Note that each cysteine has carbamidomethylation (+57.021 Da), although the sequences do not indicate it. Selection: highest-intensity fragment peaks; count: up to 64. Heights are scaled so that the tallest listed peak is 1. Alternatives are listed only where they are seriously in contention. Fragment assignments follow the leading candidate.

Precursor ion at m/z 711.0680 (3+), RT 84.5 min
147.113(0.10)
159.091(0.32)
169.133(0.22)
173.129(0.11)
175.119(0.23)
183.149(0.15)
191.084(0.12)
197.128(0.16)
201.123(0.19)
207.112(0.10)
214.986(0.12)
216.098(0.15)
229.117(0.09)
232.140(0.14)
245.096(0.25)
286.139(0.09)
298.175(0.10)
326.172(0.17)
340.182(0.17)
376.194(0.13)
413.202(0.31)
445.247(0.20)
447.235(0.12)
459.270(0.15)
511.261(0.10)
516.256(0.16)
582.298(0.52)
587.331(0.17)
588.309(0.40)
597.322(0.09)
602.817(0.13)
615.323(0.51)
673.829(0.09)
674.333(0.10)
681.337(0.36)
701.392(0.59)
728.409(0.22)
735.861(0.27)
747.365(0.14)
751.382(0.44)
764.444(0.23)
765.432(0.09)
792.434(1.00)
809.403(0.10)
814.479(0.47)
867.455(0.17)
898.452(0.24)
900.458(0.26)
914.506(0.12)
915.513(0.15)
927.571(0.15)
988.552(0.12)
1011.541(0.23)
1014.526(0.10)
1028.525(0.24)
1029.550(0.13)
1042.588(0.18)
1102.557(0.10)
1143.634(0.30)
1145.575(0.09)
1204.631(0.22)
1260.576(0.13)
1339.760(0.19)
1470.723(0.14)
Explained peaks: {"792.434": "b8", "701.392": "y6", "582.298": "b6", "814.479": "y7", "588.309": "y5", "413.202": "int(PVTD)", "1143.634": "y10", "175.119": "y1", "764.444": "a8", "1204.631": "b12", "169.133": "int(PV-CO)", "445.247": "b9 2+", "1339.760": "y12", "201.123": "int(VT)", "1042.588": "y9", "340.182": "b7 2+", "197.128": "int(PV)", "459.270": "y4", "232.140": "y2", "602.817": "b12 2+", "988.552": "b10", "173.129": "int(VT-CO)", "298.175": "int(PVT)", "511.261": "b5", "229.117": "int(DI)"}
Candidate: REPGAAPLPVTDILLENLGR
Probability: 99%
Mods: none | Mass error: +1.2 ppm | Share of listed intensity explained: 49% | Cleavages seen: 14 of 19 | Source protein: Uncharacterized protein (Esi_0201_0003, D8LI13) | Residues the ladder does not order: R1-A5, N17-L18

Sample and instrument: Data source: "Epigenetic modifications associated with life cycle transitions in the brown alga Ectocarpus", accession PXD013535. Source organism: Ectocarpus siliculosus. Recorded for this sample: strain: Ec32; material: histones from isolated nuclei; extract: acid-extracted histones, SDS-PAGE gel band, protease digest. Digestion protease: trypsin. Tandem mass spectra were obtained on Q Exactive HF-X by means of HCD fragmentation.